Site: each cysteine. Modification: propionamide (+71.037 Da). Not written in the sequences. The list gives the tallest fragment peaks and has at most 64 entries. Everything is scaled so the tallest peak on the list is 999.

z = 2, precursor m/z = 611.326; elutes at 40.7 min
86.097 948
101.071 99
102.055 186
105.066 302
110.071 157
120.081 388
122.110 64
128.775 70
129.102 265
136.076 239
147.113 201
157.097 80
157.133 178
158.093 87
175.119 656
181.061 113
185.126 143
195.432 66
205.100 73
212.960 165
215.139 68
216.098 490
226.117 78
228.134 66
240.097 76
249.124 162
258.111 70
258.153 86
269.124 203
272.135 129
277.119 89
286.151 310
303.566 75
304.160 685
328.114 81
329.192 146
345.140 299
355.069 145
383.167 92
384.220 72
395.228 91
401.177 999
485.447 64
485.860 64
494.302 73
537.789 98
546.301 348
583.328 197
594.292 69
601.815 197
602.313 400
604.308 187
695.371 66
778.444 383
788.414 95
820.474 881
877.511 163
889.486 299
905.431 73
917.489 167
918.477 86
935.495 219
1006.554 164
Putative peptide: SQEVGVQVFTK
Conf.: 0.99
Not ruled out: none in contention
Mods: none; Monoisotopic mass: 1220.6401 Da; Intensity explained: 22%; Bond coverage: 6 of 10; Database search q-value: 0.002; From protein: Transforming growth factor-beta receptor-associated protein 1 (TGFBRAP1, A7MB11)
Annotated peaks: 216.098 = b_2 | 120.081 = immonium F | 778.444 = y_7 | 345.140 = b_3 | 129.102 = y_1-H2O | 147.113 = y_1 | 102.055 = immonium E | 1006.554 = y_9 | 877.511 = y_8 | 101.071 = immonium Q | 395.228 = y_3 | 328.114 = b_3-NH3 | 494.302 = y_4

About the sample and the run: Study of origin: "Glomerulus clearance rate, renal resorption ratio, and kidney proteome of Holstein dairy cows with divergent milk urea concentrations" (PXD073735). Material from Bos taurus was analysed. Sample conditions: strain: German Holstein; material: kidney cortex and medulla; medium: total mixed ration, 15% crude protein. The protease used was trypsin. Mass spectrometer: Q Exactive HF.